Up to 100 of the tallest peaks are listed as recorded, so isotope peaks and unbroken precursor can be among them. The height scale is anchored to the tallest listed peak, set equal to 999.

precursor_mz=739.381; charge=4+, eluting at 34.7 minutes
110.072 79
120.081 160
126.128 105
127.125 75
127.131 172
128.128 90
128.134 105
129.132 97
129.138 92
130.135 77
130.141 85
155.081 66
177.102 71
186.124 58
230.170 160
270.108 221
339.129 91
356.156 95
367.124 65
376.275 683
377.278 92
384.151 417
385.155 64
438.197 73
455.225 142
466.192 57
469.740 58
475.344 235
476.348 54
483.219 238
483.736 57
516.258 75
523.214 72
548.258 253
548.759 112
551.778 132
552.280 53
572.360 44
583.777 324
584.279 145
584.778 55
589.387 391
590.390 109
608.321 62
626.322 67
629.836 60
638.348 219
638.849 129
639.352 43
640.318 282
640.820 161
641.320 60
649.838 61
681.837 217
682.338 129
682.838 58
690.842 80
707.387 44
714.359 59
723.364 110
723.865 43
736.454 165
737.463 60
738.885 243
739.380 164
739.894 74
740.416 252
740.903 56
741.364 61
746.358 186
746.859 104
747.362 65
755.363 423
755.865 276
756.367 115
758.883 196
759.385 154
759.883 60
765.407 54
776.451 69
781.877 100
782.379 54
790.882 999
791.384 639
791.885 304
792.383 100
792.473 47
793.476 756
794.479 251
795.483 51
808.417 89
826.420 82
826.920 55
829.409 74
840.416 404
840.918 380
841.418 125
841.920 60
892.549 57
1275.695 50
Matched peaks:
376.275: y1
475.344: y2
589.387: y3
736.454: y4
793.476: y5
892.549: y6
1275.695: y10
638.348: y10 2+
829.409: b5
483.736: b6 2+
548.258: b7 2+
583.777: b8 2+
640.318: b9 2+
690.842: b10 2+
755.363: b11 2+
790.882: b12 2+
840.416: b13 2+
572.360: y3-NH3
776.451: y5-NH3
629.836: y10-NH3 2+
765.407: b5-CH4SO
681.837: b10-H2O 2+
746.358: b11-H2O 2+
781.877: b12-H2O 2+
739.380: prec 4+
155.081: internal-PG
270.108: internal-PGD
384.151: internal-PGDN
483.219: internal-PGDNV
110.072: imm(H)
120.081: imm(F)
230.170: tag ion
126.128: tag reporter
127.125: tag reporter
127.131: tag reporter
128.128: tag reporter
128.134: tag reporter
129.132: tag reporter
129.138: tag reporter
130.135: tag reporter
130.141: tag reporter
377.278: y1 M+1
385.155: internal-PGDN M+1
476.348: y2 M+1
548.759: b7 2+ M+1
584.279: b8 2+ M+1
584.778: b8 2+ M+2
590.390: y3 M+1
638.849: y10 2+ M+1
639.352: y10 2+ M+2
640.820: b9 2+ M+1
641.320: b9 2+ M+2
682.338: b10-H2O 2+ M+1
682.838: b10-H2O 2+ M+2
737.463: y4 M+1
746.859: b11-H2O 2+ M+1
747.362: b11-H2O 2+ M+2
755.865: b11 2+ M+1
756.367: b11 2+ M+2
782.379: b12-H2O 2+ M+1
791.384: b12 2+ M+1
791.885: b12 2+ M+2
792.383: b12 2+ M+3
794.479: y5 M+1
795.483: y5 M+2
840.918: b13 2+ M+1
841.418: b13 2+ M+2
841.920: b13 2+ M+3
First choice: (+229.16)-SVEM(+15.99)HHEALTEAVPGDNVGFNVK(+229.16), probability 0.99
Calculated monoisotopic mass: 2953.5010 Da
Backbone bonds with an ion: 15 of 22
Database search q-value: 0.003
Protein match: Elongation factor 1-alpha (A0A2D1N515)
Precursor neutral mass: 2953.495 Da

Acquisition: Material from Eriocheir sinensis was analysed. Androgenic glands ground in liquid nitrogen, sonicated in lysis buffer, proteins digested; peptides likely fractionated and analysed by LC-MS/MS on a Q Exactive HF. Experimental condition: material: androgenic gland. Peptides were produced with trypsin as the protease. Which instrument and fragmentation? Q Exactive HF and HCD.